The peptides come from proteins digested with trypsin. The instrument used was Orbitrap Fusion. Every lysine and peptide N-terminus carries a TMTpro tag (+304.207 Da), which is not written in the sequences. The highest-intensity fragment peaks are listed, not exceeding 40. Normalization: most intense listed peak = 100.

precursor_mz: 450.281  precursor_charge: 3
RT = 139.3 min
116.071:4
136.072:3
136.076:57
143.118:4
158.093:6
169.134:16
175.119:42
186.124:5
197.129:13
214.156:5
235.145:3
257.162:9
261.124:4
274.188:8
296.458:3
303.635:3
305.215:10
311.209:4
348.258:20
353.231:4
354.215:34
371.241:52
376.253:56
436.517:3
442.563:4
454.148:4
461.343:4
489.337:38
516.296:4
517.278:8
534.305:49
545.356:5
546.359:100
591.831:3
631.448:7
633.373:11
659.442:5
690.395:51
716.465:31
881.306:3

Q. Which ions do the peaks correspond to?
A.
175.119  y1 +R
274.188  y2 +V
371.241  y3 +P
186.124  y3++
534.305  y4 +Y
633.373  y5 +V
690.395  y6 +G
376.253  b1 +A
489.337  b2 +L
546.359  b3 +G
659.442  b4 +I
716.465  b5 +G
158.093  y1-NH3
257.162  y2-NH3
353.231  y3-H2O
354.215  y3-NH3
516.296  y4-H2O
517.278  y4-NH3
348.258  a1
461.343  a2
631.448  a4
169.134  int PV-CO
197.129  int PV
261.124  int YP
136.076  immonium Y
305.215  whole tag

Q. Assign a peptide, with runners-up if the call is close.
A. ALGIGVYPVR, very strong

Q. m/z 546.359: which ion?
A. The signal at m/z 546.359 corresponds to b3, namely the first 3 residues (ALG), charge 1+.